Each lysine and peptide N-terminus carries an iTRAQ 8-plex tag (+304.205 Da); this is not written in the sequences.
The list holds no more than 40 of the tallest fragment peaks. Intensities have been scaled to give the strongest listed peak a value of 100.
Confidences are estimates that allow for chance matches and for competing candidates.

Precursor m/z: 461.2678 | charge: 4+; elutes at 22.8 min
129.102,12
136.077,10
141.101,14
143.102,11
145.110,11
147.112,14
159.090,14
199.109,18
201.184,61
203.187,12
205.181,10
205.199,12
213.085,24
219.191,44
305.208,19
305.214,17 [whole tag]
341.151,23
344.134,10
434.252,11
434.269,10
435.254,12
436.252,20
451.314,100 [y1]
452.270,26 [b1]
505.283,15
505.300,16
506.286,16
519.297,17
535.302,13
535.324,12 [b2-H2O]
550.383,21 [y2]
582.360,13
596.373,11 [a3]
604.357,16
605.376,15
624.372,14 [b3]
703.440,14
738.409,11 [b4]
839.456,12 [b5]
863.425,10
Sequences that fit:
1. FTANTPENIVK - firm
Modifications: only the fixed ones
Molecular formula: C69[13C]14H136N20[15N]2O24
Monoisotopic mass: 1841.0508 Da
Precursor mass error: -4.7 ppm
Intensity explained: 30%
Protein: ATP synthase subunit K (TEU_03110, A0A097QSI2)
Taxon: Thermococcus eurythermalis
Neutral mass: 1841.042 Da

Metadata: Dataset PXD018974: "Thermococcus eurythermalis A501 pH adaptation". Species of origin: Thermococcus eurythermalis. The proteome of the piezophilic hyperthermophilic archaeon Thermococcus eurythermalis A501 was profiled to study cross-stress adaptation. This dataset covers pH adaptation: cells grown at low pH (pH 4) or high pH (pH 9), compared with optimal conditions (85°C, pH 7, 2.3% NaCl), with four replicate cultures per condition quantified by 8-plex iTRAQ. Sample conditions: strain: A501; material: cells; medium: Thermococcales rich medium; time: mid-exponential phase; mixed conditions: pH 4, pH 7 (control), pH 9; genome: CP008887-CP008888. The protease used was trypsin. Measurements were performed with TripleTOF 5600 as the instrument.